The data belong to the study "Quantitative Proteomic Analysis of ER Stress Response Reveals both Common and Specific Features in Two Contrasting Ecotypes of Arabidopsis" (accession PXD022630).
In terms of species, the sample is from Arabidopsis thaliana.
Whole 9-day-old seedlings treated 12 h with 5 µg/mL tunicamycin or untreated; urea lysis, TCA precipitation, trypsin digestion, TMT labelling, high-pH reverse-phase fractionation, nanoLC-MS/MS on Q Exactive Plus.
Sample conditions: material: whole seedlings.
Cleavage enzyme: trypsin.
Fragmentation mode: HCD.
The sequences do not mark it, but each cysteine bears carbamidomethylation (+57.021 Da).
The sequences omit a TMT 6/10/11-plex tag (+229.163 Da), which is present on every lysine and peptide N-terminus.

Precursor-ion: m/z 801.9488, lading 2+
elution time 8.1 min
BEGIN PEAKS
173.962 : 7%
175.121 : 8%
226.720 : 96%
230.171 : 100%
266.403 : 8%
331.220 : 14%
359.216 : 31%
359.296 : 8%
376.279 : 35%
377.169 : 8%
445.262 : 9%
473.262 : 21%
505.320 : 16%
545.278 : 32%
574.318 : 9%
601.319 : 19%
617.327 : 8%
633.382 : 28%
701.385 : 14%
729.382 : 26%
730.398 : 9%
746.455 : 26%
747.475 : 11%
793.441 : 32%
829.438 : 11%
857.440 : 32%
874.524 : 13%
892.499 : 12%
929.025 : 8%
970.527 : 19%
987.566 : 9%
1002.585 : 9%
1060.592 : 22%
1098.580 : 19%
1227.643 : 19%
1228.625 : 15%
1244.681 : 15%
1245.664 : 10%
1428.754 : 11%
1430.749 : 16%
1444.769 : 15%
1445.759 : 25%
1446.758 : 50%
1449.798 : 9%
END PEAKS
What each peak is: 376.28: y1, 505.32: y2, 633.38: y3, 746.46: y4, 874.52: y5, 1002.59: y6, 1244.68: y8, 359.22: b1, 473.26: b2, 601.32: b3, 729.38: b4, 857.44: b5, 970.53: b6, 1098.58: b7, 1227.64: b8, 331.22: a1, 445.26: a2, 701.39: a4, 829.44: a5, 793.44: p-NH3^2+, 230.17: cleaved tag, 1245.66: y8 isotope
Best match: ENQQQLQEK
Est. probability: 0.90
Mods: only the fixed ones
Molecular formula: C62[13C]8H117N17[15N]2O23
Explained intensity: 57%